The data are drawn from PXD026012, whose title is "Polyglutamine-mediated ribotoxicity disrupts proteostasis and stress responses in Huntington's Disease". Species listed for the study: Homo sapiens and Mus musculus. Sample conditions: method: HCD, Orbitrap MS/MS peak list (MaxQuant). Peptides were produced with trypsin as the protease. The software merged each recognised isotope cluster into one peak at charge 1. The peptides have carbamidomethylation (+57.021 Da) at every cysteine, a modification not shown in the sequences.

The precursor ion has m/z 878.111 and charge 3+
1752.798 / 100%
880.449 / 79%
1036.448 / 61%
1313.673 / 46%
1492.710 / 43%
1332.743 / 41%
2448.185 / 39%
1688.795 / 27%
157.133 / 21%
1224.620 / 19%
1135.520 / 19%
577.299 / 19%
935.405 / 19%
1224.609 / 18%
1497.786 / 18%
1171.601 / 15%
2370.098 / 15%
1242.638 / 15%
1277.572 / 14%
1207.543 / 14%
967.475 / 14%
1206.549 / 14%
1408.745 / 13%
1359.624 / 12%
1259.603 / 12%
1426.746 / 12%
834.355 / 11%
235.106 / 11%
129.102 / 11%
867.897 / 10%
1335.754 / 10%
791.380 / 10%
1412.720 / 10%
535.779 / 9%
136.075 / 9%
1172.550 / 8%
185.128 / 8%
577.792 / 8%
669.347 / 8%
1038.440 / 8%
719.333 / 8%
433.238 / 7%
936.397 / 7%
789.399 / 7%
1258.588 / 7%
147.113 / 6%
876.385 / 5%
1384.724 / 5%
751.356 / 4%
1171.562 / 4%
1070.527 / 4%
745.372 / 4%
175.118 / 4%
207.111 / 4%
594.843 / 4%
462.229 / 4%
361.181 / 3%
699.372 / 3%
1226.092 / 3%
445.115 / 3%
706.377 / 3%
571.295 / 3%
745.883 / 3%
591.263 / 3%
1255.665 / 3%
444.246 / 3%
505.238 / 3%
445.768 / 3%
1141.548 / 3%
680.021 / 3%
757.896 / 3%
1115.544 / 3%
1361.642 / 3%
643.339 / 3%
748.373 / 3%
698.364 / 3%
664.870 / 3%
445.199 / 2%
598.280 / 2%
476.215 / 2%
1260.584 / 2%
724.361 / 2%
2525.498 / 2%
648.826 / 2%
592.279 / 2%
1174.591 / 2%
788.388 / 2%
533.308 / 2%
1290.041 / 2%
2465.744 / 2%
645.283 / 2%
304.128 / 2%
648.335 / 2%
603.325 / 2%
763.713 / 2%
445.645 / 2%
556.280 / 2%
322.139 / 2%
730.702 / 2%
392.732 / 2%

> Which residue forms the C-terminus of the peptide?
The residue is arginine (R).

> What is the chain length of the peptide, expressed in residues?
Length: 27 residues.

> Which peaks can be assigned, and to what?
175.118 -> y1, 361.181 -> y3, 462.229 -> y4, 591.263 -> y5, 719.333 -> y6, 834.355 -> y7, 935.405 -> y8, 1036.448 -> y9, 1135.520 -> y10, 1206.549 -> y11, 1277.572 -> y12, 2448.185 -> y25, 1224.609 -> y25++, 185.128 -> b2, 571.295 -> b13++, 1426.746 -> b16, 1497.786 -> b17, 445.199 -> y4-NH3, 1259.603 -> y12-H2O, 1260.584 -> y12-NH3, 1408.745 -> b16-H2O, 157.133 -> a2, 1207.543 -> y11 isotope

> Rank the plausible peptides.
AIPTTGRGSSGVGLTAAVTTDQETGER 95%

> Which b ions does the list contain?
b2, b13, b16 and b17.

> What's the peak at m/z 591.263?
m/z 591.263 is identified as y5, representing the last 5 residues (ETGER), charge 1+.

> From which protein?
DNA replication licensing factor MCM3 (MCM3, P25205, Homo sapiens), residues 365 to 391; the same sequence is also encoded elsewhere (other genes: 1).

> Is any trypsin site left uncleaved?
Missed sites: 1, after R7.